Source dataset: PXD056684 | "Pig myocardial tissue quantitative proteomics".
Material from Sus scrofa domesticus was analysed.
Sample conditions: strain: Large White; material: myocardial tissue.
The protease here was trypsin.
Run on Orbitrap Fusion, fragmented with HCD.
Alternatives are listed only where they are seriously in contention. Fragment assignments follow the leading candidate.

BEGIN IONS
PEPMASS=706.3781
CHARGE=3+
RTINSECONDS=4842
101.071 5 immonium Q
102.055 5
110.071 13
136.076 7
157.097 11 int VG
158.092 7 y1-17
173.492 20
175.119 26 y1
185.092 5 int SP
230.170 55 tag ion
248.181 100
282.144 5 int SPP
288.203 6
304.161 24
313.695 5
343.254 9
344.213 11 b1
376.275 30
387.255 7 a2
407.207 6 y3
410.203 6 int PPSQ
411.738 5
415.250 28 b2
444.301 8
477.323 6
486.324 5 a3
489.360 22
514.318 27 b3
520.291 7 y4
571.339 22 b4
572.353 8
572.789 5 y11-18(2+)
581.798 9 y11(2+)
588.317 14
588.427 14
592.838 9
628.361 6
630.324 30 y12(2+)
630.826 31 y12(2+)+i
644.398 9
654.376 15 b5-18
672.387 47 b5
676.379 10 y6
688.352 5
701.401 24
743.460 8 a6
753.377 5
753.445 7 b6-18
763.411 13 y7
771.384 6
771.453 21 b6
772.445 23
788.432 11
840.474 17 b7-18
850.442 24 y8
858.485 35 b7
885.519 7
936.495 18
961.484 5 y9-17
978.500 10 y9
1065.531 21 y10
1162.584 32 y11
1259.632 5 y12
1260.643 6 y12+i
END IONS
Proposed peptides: {"[+229.1629]-NAVGTVSPPSQSSGVIMTR": 0.99}
Modifications: a TMT 6/10/11-plex tag on the N-terminus
Theoretical neutral mass: 2116.1149 Da
Mass error: -1.2 ppm
Matched intensity: 58%